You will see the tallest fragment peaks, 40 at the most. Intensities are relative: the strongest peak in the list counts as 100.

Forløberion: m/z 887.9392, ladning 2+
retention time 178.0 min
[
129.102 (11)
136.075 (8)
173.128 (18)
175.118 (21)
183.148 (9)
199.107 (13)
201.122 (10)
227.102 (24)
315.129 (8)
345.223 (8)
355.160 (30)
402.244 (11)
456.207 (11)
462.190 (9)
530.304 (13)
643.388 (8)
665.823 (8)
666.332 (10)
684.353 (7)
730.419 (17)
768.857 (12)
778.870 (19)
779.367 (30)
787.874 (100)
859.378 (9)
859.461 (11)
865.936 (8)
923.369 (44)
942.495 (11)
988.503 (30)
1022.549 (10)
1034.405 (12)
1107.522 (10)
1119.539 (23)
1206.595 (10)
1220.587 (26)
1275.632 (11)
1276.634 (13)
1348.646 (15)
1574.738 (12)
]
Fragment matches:
y1 +R	175.118
y3 +NL	402.244
y4 +Q	530.304
y5 +L	643.388
y6 +S	730.419
y7 +E	859.461
y8 +E	988.503
y9 +M	1119.539
y10 +T	1220.587
y11 +Q	1348.646
y13 +PE	1574.738
y13++	787.874
b2 +SI	201.122
y11-H2O++	665.823
y13-H2O++	778.870
y13-NH3++	779.367
a2	173.128
int(PE-CO)	199.107
int(PE)	227.102
int(PEQ)	355.160
int(PEQT)	456.207
Possible sequences:
1. SIPEQTMEESLQNLR - 0.90
PTMs: none; Intensity explained: 67%; Neutral mass: 1773.864 Da; Order not shown by the fragments: S1-I2, P3-E4, N13-L14

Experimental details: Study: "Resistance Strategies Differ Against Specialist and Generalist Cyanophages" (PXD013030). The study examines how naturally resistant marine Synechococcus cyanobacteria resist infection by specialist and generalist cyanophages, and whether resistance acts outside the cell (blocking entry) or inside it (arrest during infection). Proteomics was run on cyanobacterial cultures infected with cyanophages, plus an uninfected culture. Sample conditions: organism: Synechococcus; treatment: cyanophage infection. Protease for the digest: trypsin. Instrument and fragmentation method: Q Exactive, HCD.